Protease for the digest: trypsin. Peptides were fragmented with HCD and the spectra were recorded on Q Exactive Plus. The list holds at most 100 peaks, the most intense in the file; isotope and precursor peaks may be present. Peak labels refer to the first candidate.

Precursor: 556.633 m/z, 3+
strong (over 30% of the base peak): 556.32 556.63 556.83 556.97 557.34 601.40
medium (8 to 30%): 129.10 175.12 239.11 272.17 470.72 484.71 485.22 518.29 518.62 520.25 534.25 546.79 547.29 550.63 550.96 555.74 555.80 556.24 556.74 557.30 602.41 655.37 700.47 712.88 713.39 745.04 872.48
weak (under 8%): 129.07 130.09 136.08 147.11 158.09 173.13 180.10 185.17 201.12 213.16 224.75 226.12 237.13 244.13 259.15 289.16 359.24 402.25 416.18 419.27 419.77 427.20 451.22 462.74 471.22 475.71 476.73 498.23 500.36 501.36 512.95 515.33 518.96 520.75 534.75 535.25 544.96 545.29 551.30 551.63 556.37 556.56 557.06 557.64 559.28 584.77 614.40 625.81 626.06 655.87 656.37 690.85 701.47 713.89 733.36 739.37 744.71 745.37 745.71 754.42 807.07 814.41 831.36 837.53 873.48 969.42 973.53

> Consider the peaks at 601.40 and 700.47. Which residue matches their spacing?
A gap of 99.07 fits valine (V), residue mass 99.07.

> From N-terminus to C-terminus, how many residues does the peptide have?
Residue count: 14.

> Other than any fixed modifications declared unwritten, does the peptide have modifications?
None to report.

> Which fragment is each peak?
y1-NH3	158.09
VT-CO internal	173.13
y1	175.12
VI-CO internal	185.17
VT internal	201.12
VI internal	213.16
b2-H2O	226.12
HV internal	237.13
b2	244.13
b7++	416.18
y7++	419.27
y7++ M+1	419.77
b8-H2O++	475.71
b8++	484.71
b8++ M+1	485.22
y4	500.36
y4 M+1	501.36
y13+++	518.29
y13+++ M+1	518.62
y13+++ M+2	518.96
b9++	534.25
b9++ M+1	534.75
b9++ M+2	535.25
p-H2O+++	550.63
p-NH3+++	550.96
p-NH3+++ M+1	551.30
p+++	556.63
p+++ M+1	556.97
p+++ M+2	557.30
p+++ M+3	557.64
b10++	584.77
y5	601.40
y5 M+1	602.41
y11++	655.37
y11++ M+1	655.87
y11++ M+2	656.37
b12++	690.85
y6	700.47
y6 M+1	701.47
y12++	712.88
y12++ M+1	713.39
y12++ M+2	713.89
b7	831.36
y7	837.53

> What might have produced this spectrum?
DKDSRNDHVTVILR
Confidence in the match: 0.98